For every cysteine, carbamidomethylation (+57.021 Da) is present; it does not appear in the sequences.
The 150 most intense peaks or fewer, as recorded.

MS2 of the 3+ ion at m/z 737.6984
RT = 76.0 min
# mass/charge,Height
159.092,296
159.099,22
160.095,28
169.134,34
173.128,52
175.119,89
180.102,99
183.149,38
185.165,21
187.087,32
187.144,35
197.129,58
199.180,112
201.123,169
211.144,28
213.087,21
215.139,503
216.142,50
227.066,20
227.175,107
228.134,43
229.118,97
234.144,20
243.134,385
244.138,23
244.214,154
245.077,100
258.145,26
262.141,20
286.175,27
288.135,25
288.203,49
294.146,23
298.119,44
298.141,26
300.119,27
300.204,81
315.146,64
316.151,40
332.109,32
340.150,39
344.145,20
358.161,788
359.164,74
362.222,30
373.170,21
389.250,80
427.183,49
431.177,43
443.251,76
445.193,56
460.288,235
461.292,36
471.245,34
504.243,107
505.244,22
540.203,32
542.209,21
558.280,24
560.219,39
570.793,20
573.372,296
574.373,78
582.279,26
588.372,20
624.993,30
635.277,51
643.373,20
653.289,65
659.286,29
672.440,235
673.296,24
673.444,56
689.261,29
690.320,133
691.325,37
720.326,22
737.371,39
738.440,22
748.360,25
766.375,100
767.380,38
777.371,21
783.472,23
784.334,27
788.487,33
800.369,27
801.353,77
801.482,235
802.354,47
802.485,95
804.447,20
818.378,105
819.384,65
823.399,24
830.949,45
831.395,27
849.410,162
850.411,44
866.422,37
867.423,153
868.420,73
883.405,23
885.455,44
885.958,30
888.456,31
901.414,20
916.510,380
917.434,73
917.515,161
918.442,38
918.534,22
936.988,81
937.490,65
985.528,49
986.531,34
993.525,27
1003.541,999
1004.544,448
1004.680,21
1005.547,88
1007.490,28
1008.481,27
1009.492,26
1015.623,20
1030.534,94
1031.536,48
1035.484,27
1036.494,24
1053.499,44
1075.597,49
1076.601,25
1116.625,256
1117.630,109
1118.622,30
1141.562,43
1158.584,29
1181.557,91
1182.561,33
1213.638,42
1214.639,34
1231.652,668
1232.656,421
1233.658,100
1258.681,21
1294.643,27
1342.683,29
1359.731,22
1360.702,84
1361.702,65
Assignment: EDHGTLLTWQIVQWNQDK [99%]
Elemental formula: C99H147N27O31; Error: -1.0 ppm; Matched intensity: 19%; Bonds covered: 12 of 17; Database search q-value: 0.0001; Observed mass: 2210.073 Da
Interpreted peaks: 262.141 -> y2; 504.243 -> y4; 690.320 -> y5; 818.378 -> y6; 1030.534 -> y8; 1158.584 -> y9; 245.077 -> b2; 540.203 -> b5; 653.289 -> b6; 766.375 -> b7; 867.423 -> b8; 1053.499 -> b9; 1181.557 -> b10; 1294.643 -> b11; 373.170 -> y3-17; 187.087 -> y3-17^2; 673.296 -> y5-17; 800.369 -> y6-18; 801.353 -> y6-17; 1141.562 -> y9-17; 570.793 -> y9-18^2; 227.066 -> b2-18; 635.277 -> b6-18; 748.360 -> b7-18; 849.410 -> b8-18; 1035.484 -> b9-18; 582.279 -> b10-18^2; 159.092 -> imm. W; 160.095 -> imm. W 13C; 505.244 -> y4 13C; 691.325 -> y5 13C; 767.380 -> b7 13C; 802.354 -> y6-17 13C; 819.384 -> y6 13C; 850.411 -> b8-18 13C; 868.420 -> b8 13C; 1031.536 -> y8 13C; 1036.494 -> b9-18 13C; 1182.561 -> b10 13C

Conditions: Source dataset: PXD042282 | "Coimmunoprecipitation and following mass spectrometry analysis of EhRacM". The analysed material came from Entamoeba histolytica HM-1:IMSS. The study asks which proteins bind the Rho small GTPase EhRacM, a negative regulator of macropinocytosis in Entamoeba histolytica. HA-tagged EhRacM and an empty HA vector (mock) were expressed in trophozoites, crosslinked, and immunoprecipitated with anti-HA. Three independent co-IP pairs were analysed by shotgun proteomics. Recorded for this sample: strain: HM-1:IMSS; material: trophozoites; genotype: empty vector (pEhEx-HA mock); treatment: DSP crosslinking; medium: BIS medium; extract: anti-HA co-immunoprecipitation eluate. Digestion enzyme: trypsin. The data come from Orbitrap Fusion Lumos.